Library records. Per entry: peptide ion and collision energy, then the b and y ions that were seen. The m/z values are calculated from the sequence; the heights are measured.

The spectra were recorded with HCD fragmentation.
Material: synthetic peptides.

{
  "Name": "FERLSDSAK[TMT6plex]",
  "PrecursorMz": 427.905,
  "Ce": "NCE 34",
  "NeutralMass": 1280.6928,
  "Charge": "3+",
  "productMz": [224.160, 277.118, 374.685, 376.276, 433.219, 447.313, 503.298, 534.345, 546.303, 567.819, 633.336, 649.372, 736.404, 748.362, 835.394],
  "I": [3, 3, 3, 100, 10, 39, 11, 20, 3, 26, 6, 4, 2, 27, 10],
  "ion": ["y2^2", "b2", "b6^2", "y1", "b3", "y2", "y7^2", "y3", "b4", "y8^2", "b5", "y4", "y5", "b6", "b7"]
}

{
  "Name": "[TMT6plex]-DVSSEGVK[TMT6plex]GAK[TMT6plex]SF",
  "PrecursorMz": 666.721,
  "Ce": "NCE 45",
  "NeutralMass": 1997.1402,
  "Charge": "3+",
  "productMz": [166.086, 345.197, 444.266, 531.298, 548.350, 597.884, 610.376, 618.330, 626.395, 630.864, 681.413, 694.893, 734.432, 738.435, 747.372, 777.948, 804.394, 827.482, 903.462, 1095.693],
  "I": [1, 100, 23, 13, 3, 1, 9, 9, 4, 4, 6, 3, 1, 16, 13, 3, 21, 2, 9, 4],
  "ion": ["y1", "b1", "b2", "b3", "y6^2", "y7^2", "y3", "b4", "y8^2", "b8^2", "y4", "b10^2", "y10^2", "y5", "b5", "y11^2", "b6", "y12^2", "b7", "y6"]
}

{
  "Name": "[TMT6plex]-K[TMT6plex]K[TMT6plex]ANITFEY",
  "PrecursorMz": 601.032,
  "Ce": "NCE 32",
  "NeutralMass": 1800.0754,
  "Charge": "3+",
  "productMz": [182.081, 294.218, 311.124, 458.192, 472.847, 508.365, 565.387, 587.428, 621.929, 672.453, 745.987, 810.508],
  "I": [27, 2, 4, 1, 3, 4, 43, 2, 41, 100, 43, 48],
  "ion": ["y1", "b1^2", "y2", "y3", "b2^2", "b3^2", "b4^2", "b1", "b5^2", "b6^2", "b7^2", "b8^2"]
}

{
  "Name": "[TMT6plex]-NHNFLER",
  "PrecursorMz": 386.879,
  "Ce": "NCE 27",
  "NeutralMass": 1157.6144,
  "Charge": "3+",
  "productMz": [175.119, 241.140, 282.661, 298.161, 304.162, 339.682, 344.213, 371.695, 408.212, 417.246, 428.237, 481.272, 492.759, 564.314, 595.315, 678.357],
  "I": [30, 53, 3, 100, 42, 2, 56, 25, 6, 77, 3, 63, 3, 67, 7, 35],
  "ion": ["y1", "b2^2", "y4^2", "b3^2", "y2", "y5^2", "b1", "b4^2", "y6^2", "y3", "b5^2", "b2", "b6^2", "y4", "b3", "y5"]
}

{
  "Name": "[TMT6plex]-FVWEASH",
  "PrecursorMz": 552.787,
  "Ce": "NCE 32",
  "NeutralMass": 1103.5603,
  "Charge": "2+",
  "productMz": [156.077, 243.109, 314.146, 377.239, 443.188, 476.307, 629.268, 662.386, 728.336, 791.429, 862.466, 949.498],
  "I": [100, 34, 11, 12, 2, 24, 2, 17, 1, 39, 33, 28],
  "ion": ["y1", "y2", "y3", "b1", "y4", "b2", "y5", "b3", "y6", "b4", "b5", "b6"]
}

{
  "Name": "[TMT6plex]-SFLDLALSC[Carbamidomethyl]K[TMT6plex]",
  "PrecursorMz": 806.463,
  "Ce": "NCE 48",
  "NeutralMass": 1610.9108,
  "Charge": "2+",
  "productMz": [317.202, 376.276, 464.271, 536.306, 577.355, 623.338, 692.382, 736.422, 805.466, 807.460, 876.503, 920.544, 989.587, 1035.571],
  "I": [70, 20, 41, 13, 14, 17, 100, 7, 19, 6, 13, 3, 2, 1],
  "ion": ["b1", "y1", "b2", "y2", "b3", "y3", "b4", "y4", "b5", "y5", "b6", "y6", "b7", "y7"]
}

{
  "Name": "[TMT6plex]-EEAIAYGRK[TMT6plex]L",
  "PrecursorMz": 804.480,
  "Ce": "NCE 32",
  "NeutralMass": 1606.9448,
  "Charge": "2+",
  "productMz": [359.213, 468.795, 488.255, 489.360, 559.292, 560.303, 560.856, 625.377, 672.377, 702.482, 738.932, 743.414, 865.546, 906.477, 936.583, 1049.667, 1119.600, 1120.704, 1249.747],
  "I": [97, 7, 100, 43, 83, 42, 56, 68, 76, 31, 56, 49, 35, 18, 59, 27, 8, 38, 32],
  "ion": ["b1", "y6^2", "b2", "y2", "b3", "b8^2", "y8^2", "y9^2", "b4", "y4", "b9^2", "b5", "y5", "b6", "y6", "y7", "b8", "y8", "y9"]
}

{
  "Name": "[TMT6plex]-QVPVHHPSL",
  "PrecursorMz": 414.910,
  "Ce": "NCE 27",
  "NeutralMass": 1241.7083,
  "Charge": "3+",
  "productMz": [110.071, 132.102, 219.134, 316.187, 358.229, 393.716, 395.742, 457.297, 464.272, 512.798, 556.314, 590.305, 653.418, 786.426, 790.477],
  "I": [83, 46, 60, 51, 86, 17, 26, 100, 86, 11, 26, 23, 29, 14, 60],
  "ion": ["imm(H)", "y1", "y2", "y3", "b1", "y7^2", "b5^2", "b2", "b6^2", "b7^2", "b8^2", "y5", "b4", "y7", "b5"]
}

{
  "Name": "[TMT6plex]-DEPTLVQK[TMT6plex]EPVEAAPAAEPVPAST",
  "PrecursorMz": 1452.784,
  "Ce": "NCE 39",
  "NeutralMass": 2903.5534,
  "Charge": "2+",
  "productMz": [120.066, 207.098, 278.135, 345.197, 375.187, 474.240, 571.309, 672.340, 785.424, 884.493, 912.511, 948.030, 983.549, 1012.551, 1032.075, 1067.593, 1103.112, 1167.641, 1216.168, 1369.809, 1498.852, 1694.973, 1824.016, 1895.053, 1966.090],
  "I": [2, 13, 4, 34, 100, 50, 12, 18, 31, 31, 80, 87, 95, 17, 7, 24, 14, 16, 6, 15, 22, 3, 6, 4, 2],
  "ion": ["y1", "y2", "y3", "b1", "y4", "b2", "y6", "b4", "b5", "b6", "b12^2", "b13^2", "b14^2", "b7", "b15^2", "b16^2", "b17^2", "y21^2", "y22^2", "b8", "b9", "b11", "b12", "b13", "b14"]
}

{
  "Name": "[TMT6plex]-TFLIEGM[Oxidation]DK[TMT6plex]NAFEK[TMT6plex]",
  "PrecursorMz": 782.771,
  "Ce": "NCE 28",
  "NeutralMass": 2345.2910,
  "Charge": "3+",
  "productMz": [331.218, 376.276, 478.286, 505.318, 591.370, 597.866, 652.387, 655.379, 704.454, 723.424, 755.423, 757.408, 812.444, 821.929, 833.497, 837.467, 847.963, 878.471, 935.013, 986.018, 1008.547, 1152.581],
  "I": [18, 27, 14, 9, 18, 100, 9, 5, 18, 14, 41, 23, 9, 18, 23, 5, 5, 18, 9, 9, 14, 14],
  "ion": ["b1", "y1", "b2", "y2", "b3", "y6^2", "y3", "y7^2", "b4", "y4", "b9^2", "y9^2", "b10^2", "y10^2", "b5", "y5", "b11^2", "y11^2", "y12^2", "b13^2", "y13^2", "b8"]
}

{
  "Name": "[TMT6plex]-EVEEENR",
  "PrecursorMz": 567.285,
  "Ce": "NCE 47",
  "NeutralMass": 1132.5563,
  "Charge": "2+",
  "productMz": [175.119, 289.162, 359.213, 418.204, 458.281, 547.247, 587.324, 716.366, 775.358, 845.409],
  "I": [100, 83, 87, 28, 60, 28, 60, 56, 28, 13],
  "ion": ["y1", "y2", "b1", "y3", "b2", "y4", "b3", "b4", "y6", "b5"]
}

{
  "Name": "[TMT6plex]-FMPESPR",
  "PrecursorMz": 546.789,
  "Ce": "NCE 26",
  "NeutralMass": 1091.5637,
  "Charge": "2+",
  "productMz": [175.119, 272.172, 359.204, 377.239, 508.279, 585.299, 716.340, 734.374, 821.406, 918.459],
  "I": [20, 11, 100, 25, 43, 29, 25, 100, 59, 7],
  "ion": ["y1", "y2", "y3", "b1", "b2", "y5", "y6", "b4", "b5", "b6"]
}

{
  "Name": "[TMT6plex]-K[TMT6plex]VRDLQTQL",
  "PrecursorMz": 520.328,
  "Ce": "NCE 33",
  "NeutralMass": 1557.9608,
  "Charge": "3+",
  "productMz": [132.102, 260.160, 361.208, 421.802, 479.316, 535.858, 599.887, 650.411, 714.440],
  "I": [35, 12, 10, 4, 67, 18, 94, 100, 86],
  "ion": ["y1", "y2", "y3", "b3^2", "b4^2", "b5^2", "b6^2", "b7^2", "b8^2"]
}

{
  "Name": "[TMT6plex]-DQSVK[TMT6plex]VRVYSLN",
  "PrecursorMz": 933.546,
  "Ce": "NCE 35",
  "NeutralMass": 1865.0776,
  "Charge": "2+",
  "productMz": [133.061, 246.145, 345.197, 473.256, 558.345, 560.288, 604.372, 636.395, 659.356, 685.930, 697.422, 761.451, 767.461, 810.977, 850.478, 867.519, 1016.614, 1115.682, 1207.736, 1306.804, 1393.836, 1521.895],
  "I": [5, 5, 100, 20, 5, 20, 5, 32, 12, 2, 5, 52, 15, 32, 10, 32, 10, 8, 5, 5, 5, 12],
  "ion": ["y1", "y2", "b1", "b2", "b6^2", "b3", "y8^2", "b7^2", "b4", "b8^2", "y10^2", "y11^2", "b9^2", "b10^2", "y7", "b11^2", "b5", "b6", "y8", "y9", "y10", "y11"]
}